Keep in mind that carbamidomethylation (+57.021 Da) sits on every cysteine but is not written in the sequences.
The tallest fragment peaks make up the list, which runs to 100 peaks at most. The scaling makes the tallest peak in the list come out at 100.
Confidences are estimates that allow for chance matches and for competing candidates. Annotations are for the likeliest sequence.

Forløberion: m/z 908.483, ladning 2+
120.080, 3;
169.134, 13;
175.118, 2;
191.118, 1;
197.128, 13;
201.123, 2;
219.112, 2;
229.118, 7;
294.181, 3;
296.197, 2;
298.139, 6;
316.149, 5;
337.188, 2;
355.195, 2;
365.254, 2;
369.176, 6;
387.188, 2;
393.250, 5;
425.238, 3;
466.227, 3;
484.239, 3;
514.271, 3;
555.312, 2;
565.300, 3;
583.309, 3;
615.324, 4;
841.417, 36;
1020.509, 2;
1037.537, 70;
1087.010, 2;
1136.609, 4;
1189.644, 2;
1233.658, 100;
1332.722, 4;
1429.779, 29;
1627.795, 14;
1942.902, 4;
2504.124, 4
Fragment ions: y1 175.118, y4 514.271, y5 615.324, y7 841.417, y9 1037.537, y10 1136.609, y11 1233.658, y12 1332.722, y13 1429.779, b2 229.118, b3 316.149, b4 387.188, b5 484.239, b6 583.309, y9-NH3 1020.509, b3-H2O 298.139, b4-H2O 369.176, b5-H2O 466.227, b6-H2O 565.300, a2 201.123, a6 555.312, int. PV-CO 169.134, int. PV 197.128, int. PVP 294.181, int. VPV 296.197, int. SAPV 355.195, int. PVPV 393.250
Suggested sequence: VESAPVPVPVPETPQNR
Confidence: 0.99
Modifications: none
Calculated monoisotopic mass: 1814.9527 Da
Share of listed intensity explained: 90%
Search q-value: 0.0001
Observed mass: 1814.951 Da
Residues the ladder does not order: V1-E2, P9-V10, P11-E12, P14-N16

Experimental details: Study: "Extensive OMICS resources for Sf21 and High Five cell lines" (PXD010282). Species in the dataset: Spodoptera frugiperda and Trichoplusia ni. The sample: strain: High Five; material: cells; extract: tryptic peptides, high pH reversed-phase prefractionated; method: MaxQuant Andromeda peak list, HCD FTMS. For digestion, trypsin was used. Fragment m/z values are singly charged equivalents where a charge could be assigned, and as recorded otherwise.